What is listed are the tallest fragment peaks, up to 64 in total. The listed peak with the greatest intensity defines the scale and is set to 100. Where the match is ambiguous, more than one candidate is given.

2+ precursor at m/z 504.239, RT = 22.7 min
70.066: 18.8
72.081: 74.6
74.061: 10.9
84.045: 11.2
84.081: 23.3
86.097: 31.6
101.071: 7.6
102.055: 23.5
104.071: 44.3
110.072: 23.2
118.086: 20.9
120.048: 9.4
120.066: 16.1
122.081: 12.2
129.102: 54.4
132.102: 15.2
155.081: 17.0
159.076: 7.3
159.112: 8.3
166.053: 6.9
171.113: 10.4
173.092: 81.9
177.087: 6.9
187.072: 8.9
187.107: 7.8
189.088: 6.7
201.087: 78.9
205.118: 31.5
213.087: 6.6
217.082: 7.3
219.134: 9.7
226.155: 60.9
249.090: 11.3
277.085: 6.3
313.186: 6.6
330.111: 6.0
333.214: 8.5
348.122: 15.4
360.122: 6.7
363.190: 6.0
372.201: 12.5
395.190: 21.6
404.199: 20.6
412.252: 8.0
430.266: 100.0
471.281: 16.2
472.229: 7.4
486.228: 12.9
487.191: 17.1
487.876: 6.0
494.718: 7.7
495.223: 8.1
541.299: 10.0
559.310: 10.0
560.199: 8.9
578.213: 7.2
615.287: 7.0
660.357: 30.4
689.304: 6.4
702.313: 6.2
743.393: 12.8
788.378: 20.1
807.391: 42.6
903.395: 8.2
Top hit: AEM(ox)TEPKSV
Certainty: 99%
Elemental formula: C41H70N10O17S
Calculated monoisotopic mass: 1006.4641 Da
Share of listed intensity explained: 64%
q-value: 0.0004
Protein match: ATP-binding cassette sub-family G member 1 (ABCG1, P45844)
Taxon: Homo sapiens
Neutral mass: 1006.463 Da
Peak identities: 430.266 y4, 173.092 a2, 201.087 b2, 72.081 imm V, 226.155 int. PK, 807.391 y7, 205.118 y2, 660.357 y6, 102.055 imm E, 84.081 imm K-NH3, 395.190 y7-H2O++, 118.086 y1, 404.199 y7++, 70.066 imm P, 348.122 b3, 743.393 y7-CH4SO, 372.201 y7-CH4SO++, 249.090 int. M(ox)T, 84.045 imm E-H2O, 74.061 imm T, 559.310 y5, 541.299 y5-H2O, 560.199 b5-H2O, 333.214 y3, 412.252 y4-H2O, 187.107 y2-H2O, 578.213 b5, 313.186 int. PKS, 277.085 int. EM(ox), 330.111 b3-H2O

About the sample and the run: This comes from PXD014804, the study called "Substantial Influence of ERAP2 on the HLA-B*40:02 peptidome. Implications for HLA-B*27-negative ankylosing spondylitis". The specimen is from Homo sapiens. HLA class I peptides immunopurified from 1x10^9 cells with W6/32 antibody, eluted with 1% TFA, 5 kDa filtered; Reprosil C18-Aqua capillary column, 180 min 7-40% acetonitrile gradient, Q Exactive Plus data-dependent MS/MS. Recorded for this sample: strain: HMy2.C1R transfected with HLA-B*40:02; material: B lymphoblastoid cells; extract: HLA class I-bound peptides (W6/32 immunoaffinity, acid elution). Take into account that no protease digestion was applied to these peptides. Which fragmentation method? HCD.